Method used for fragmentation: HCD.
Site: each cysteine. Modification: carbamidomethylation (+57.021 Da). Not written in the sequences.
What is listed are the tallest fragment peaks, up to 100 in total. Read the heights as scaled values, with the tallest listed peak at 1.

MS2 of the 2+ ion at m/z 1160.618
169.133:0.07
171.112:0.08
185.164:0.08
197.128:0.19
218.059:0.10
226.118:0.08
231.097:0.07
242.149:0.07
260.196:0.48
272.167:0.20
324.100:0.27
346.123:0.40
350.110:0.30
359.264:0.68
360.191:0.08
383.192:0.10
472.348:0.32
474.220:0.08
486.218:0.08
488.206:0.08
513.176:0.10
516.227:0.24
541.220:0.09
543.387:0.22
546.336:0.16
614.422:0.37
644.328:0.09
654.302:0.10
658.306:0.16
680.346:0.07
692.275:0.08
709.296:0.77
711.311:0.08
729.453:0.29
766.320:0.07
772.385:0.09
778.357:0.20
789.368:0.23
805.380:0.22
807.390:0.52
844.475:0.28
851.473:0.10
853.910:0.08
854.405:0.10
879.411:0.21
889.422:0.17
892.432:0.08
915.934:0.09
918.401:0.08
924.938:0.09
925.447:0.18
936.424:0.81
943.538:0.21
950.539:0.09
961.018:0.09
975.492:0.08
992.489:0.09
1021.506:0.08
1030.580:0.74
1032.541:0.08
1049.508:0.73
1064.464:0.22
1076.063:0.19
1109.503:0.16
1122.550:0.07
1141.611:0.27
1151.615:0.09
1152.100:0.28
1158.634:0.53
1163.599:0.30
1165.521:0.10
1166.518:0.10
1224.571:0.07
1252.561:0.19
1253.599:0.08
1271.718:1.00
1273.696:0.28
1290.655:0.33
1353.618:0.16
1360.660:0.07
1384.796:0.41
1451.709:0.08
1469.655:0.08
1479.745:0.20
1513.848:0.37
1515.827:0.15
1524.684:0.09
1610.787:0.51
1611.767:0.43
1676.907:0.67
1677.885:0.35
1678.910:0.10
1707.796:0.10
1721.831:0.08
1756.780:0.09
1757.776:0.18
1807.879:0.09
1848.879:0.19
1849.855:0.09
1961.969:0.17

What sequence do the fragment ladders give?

The precursor ion at m/z 1160.618 carries charge 2+, so its neutral mass is 2319.221 Da.

Beginning at water plus a proton (19.018), read the y ions from the C-terminus:
y2 260.196: +241.178 = a gap (could be K + L/I, in either order)
y3 359.264: +99.068 = V
y4 472.348: +113.084 = L/I
y5 543.387: +71.039 = A
y6 614.422: +71.035 = A
y7 729.453: +115.031 = D
y8 844.475: +115.022 = D
y9 943.538: +99.063 = V
y10 1030.580: +87.042 = S
y11 1158.634: +128.054 = Q
y12 1271.718: +113.084 = L/I
y13 1384.796: +113.078 = L/I
y14 1513.848: +129.052 = E
y15 1676.907: +163.059 = Y
Difference between MH+ and the last y ion: 643.32 = residues not identified by this step

Reading from the N-terminal end, the b series starts at a proton (1.007):
b2 171.112: +170.105 = a gap (could be A + V, or G + L/I, in either order)
b? 516.227: +345.115 = residues not identified by this step
b? 644.328: +128.101 = K
b? 807.390: +163.062 = Y
b? 936.424: +129.034 = E
b? 1049.508: +113.084 = L/I
b? 1290.655: +241.147 = a gap (could be L/I + Q, in either order)
b? 1848.879: +558.224 = residues not identified by this step
b? 1961.969: +113.090 = L/I
Remaining mass between the last b ion and MH+ - H2O: 340.25 = residues not identified by this step

Sequence with mass gaps: <170.105><345.115>KYELLQSVDDAALV<241.178>. Read L as L or I.

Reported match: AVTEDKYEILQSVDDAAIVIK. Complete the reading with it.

AV accounts for the 170.105 gap (calc. 170.106).
TED accounts for the 345.115 gap (calc. 345.117).
IK accounts for the 241.178 gap (calc. 241.179).
Peptide mass: 2319.221 Da (calculated).

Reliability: 0.99
Peaks accounted for: 171.112: b2; 231.097: internal TE; 242.149: internal LQ; 260.196: y2; 346.123: internal TED; 359.264: y3; 383.192: b4-H2O; 472.348: y4; 474.220: internal TEDK; 516.227: b5; 543.387: y5; 614.422: y6; 644.328: b6; 680.346: b12-H2O(2+); 729.453: y7; 789.368: b7-H2O; 807.390: b7; 844.475: y8; 853.910: b15(2+); 854.405: b15(2+) isotope; 889.422: b16(2+); 915.934: b17-H2O(2+); 924.938: b17(2+); 925.447: b17(2+) isotope; 936.424: b8; 943.538: y9; 1030.580: y10; 1049.508: b9; 1141.611: y11-NH3; 1151.615: p-H2O(2+); 1152.100: p-NH3(2+); 1158.634: y11; 1271.718: y12; 1290.655: b11; 1360.660: b12-NH3; 1384.796: y13; 1513.848: y14; 1676.907: y15; 1848.879: b17; 1961.969: b18